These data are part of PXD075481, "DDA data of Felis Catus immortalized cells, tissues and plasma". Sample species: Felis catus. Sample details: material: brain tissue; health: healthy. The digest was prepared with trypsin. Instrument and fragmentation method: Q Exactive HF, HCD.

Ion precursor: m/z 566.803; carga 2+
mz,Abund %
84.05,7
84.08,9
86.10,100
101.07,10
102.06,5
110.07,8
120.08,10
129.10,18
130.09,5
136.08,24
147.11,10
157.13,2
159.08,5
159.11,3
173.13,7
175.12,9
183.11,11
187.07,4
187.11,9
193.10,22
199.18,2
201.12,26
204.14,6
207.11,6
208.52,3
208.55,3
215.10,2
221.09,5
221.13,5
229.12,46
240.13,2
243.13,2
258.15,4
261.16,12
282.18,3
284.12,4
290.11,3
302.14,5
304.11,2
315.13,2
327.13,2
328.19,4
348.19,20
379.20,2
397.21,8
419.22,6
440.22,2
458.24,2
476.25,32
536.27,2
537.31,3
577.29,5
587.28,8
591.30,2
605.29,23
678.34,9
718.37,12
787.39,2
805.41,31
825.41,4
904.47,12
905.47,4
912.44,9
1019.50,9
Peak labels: 147.11 y1 +K, 204.14 y2 +G, 261.16 y3 +G, 348.19 y4 +S, 419.22 y5 +A, 476.25 y6 +G, 605.29 y7 +E, 718.37 y8 +I, 805.41 y9 +S, 904.47 y10 +V, 1019.50 y11 +D, 229.12 b2 +ID, 328.19 b3 +V, 129.10 y1-H2O, 130.09 y1-NH3, 187.11 y2-NH3, 458.24 y6-H2O, 587.28 y7-H2O, 787.39 y9-H2O, 397.21 b4-H2O, 201.12 a2, 159.08 internal AS, 187.07 internal EG, 215.10 internal DV, 243.13 internal IE, 284.12 internal DVS-H2O, 302.14 internal DVS, 84.05 immonium E-H2O, 84.08 immonium K-NH3, 86.10 immonium L/I, 102.06 immonium E
Best hit: IDVSIEGASGGK (confidence 0.99)
Formula: C47H81N13O19
Intensity explained: 70%
Taxon: Felis catus
Neutral mass: 1131.591 Da
Likely also present: GYSFTTTAER, 2+, precursor 566.77. Ions: 175.12 y1, 221.09 b2, 577.29 y5, 678.34 y6, 825.41 y7, 912.44 y8